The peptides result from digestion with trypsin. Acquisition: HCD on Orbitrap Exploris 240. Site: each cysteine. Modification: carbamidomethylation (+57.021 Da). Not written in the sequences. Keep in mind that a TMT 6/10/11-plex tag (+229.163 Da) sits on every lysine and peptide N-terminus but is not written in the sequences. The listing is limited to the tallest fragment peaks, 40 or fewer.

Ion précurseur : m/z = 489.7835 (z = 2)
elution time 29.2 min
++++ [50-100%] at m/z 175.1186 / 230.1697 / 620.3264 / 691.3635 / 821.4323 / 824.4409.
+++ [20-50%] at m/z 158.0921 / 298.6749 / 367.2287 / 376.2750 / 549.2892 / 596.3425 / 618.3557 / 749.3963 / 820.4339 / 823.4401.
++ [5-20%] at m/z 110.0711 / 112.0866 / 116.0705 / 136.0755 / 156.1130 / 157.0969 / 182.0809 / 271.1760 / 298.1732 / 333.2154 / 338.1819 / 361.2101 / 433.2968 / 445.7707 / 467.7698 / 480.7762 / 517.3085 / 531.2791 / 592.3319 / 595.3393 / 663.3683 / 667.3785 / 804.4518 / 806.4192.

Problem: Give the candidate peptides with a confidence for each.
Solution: MTSAALR
Confidence: high
Other possibilities: nothing close

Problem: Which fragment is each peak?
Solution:
112.0866 immonium R-NH3
158.0921 y1-NH3
175.1186 y1
230.1697 tag ion
271.1760 y2-NH3
333.2154 a1
361.2101 b1
480.7762 precursor-H2O²⁺
517.3085 y5
531.2791 b3-H2O
549.2892 b3
592.3319 a4
618.3557 y6
620.3264 b4
663.3683 a5
691.3635 b5
804.4518 b6